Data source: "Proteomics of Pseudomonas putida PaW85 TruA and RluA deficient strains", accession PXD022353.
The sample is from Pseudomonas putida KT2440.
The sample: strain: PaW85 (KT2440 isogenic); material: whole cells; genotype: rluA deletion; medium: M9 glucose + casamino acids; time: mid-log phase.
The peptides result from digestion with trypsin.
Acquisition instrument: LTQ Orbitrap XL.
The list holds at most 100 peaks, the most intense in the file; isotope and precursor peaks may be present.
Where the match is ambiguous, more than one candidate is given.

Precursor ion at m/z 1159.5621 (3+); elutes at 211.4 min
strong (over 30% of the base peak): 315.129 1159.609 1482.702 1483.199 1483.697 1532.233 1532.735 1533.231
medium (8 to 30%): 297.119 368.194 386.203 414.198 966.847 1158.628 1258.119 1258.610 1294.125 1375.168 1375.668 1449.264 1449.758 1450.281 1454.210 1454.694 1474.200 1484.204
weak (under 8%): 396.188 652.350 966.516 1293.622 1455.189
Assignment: EANVVGGTYAFTDNLSTSLYYSKVEDYWRK 0.90
Theoretical neutral mass: 3475.6572 Da
Mass error: +2.1 ppm
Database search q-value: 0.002
From protein: Basic-amino-acid specific porin OprD (oprD, Q88NK1)
Residues: 197-226
Observed mass: 3475.664 Da
Residues whose order the peaks leave open: E1-N3, G7-T8, F11-D26, Y27-K30
Explained peaks: 297.12 (b3-H2O); 315.13 (b3); 386.20 (a4); 396.19 (b4-H2O); 414.20 (b4); 652.35 (y4); 1258.12 (y20++); 1258.61 (y20++ M+1); 1293.62 (y21++); 1294.13 (y21++ M+1); 1375.17 (y22++); 1375.67 (y22++ M+1); 1454.21 (y24++); 1474.20 (y25-NH3++); 1482.70 (y25++); 1483.20 (y25++ M+1); 1483.70 (y25++ M+2); 1484.20 (y25++ M+3); 1532.23 (y26++); 1532.74 (y26++ M+1); 1533.23 (y26++ M+2)